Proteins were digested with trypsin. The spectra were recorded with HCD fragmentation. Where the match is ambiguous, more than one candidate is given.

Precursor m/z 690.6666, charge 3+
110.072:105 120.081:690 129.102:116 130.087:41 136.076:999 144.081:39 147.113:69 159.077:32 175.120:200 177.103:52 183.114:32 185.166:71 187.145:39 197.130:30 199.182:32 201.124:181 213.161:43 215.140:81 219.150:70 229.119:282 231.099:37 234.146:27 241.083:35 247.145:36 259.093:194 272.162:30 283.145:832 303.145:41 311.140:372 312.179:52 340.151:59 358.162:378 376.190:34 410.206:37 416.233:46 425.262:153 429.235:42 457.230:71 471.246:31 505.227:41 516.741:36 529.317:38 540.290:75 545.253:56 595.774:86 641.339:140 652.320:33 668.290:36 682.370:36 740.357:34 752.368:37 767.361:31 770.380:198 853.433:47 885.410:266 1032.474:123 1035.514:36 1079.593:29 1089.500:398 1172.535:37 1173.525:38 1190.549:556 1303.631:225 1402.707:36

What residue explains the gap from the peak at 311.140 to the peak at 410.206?
Delta = 99.066; match: valine (V) (residue mass 99.068).

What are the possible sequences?
1. YFVEEVITGFDETDLHR - 99%

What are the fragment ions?
110.072 imm. H; 120.081 imm. F; 136.076 imm. Y; 159.077 int(TG); 175.120 y1; 185.166 int(VI-CO); 187.145 int(IT-CO); 197.130 int(IT-H2O); 201.124 int(VE-CO); 213.161 int(VI); 215.140 int(IT); 219.150 int(FV-CO); 229.119 int(VE); 231.099 int(ET); 241.083 int(EE-H2O); 247.145 int(FV); 259.093 int(EE); 272.162 int(ITG); 283.145 a2; 311.140 b2; 312.179 y2; 340.151 int(VEE-H2O); 358.162 int(VEE); 376.190 int(FVE); 410.206 b3; 425.262 y3; 457.230 int(VEEV); 471.246 int(EEVI); 505.227 int(FVEE); 516.741 y8²⁺; 540.290 y4; 545.253 y9²⁺; 595.774 y10²⁺; 641.339 y5; 652.320 y11²⁺; 668.290 b5; 752.368 y6-H2O; 767.361 b6; 770.380 y6; 885.410 y7; 1032.474 y8; 1089.500 y9; 1172.535 y10-H2O; 1173.525 y10-NH3; 1190.549 y10; 1303.631 y11; 1402.707 y12